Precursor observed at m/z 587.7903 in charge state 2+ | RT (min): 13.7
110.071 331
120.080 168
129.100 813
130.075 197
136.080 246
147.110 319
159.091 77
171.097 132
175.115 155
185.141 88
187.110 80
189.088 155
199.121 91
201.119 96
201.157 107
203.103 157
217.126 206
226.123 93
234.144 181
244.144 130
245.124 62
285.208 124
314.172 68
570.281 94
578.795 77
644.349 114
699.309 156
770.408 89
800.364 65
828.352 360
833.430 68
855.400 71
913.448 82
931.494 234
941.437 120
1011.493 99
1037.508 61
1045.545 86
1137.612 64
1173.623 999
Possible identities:
1. (+26)-HGVSYEELSK - 85%
2. another sequence or form - 15%
Mods: an acetaldehyde adduct on the N-terminus; Monoisotopic mass: 1173.5666 Da; Precursor error: -0.5 ppm; Intensity explained: 19%; Backbone bonds with an ion: 5 of 9; Order taken from the database: G2-V3, S4-E6, S9-K10
Explained peaks:
110.071 331 immonium H
120.080 168 ?
129.100 813 ?
130.075 197 ?
136.080 246 ?
147.110 319 ?
159.091 77 ?
171.097 132 ?
175.115 155 ?
185.141 88 ?
187.110 80 ?
189.088 155 ?
199.121 91 ?
201.119 96 ?
201.157 107 ?
203.103 157 ?
217.126 206 ?
226.123 93 ?
234.144 181 y_2
244.144 130 ?
245.124 62 ?
285.208 124 ?
314.172 68 ?
570.281 94 ?
578.795 77 ?
644.349 114 ?
699.309 156 b_6
770.408 89 ?
800.364 65 ?
828.352 360 b_7
833.430 68 ?
855.400 71 y_7
913.448 82 ?
931.494 234 ?
941.437 120 b_8
1011.493 99 y_9
1037.508 61 ?
1045.545 86 ?
1137.612 64 ?
1173.623 999 ?

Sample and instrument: The enzyme used for digestion was trypsin.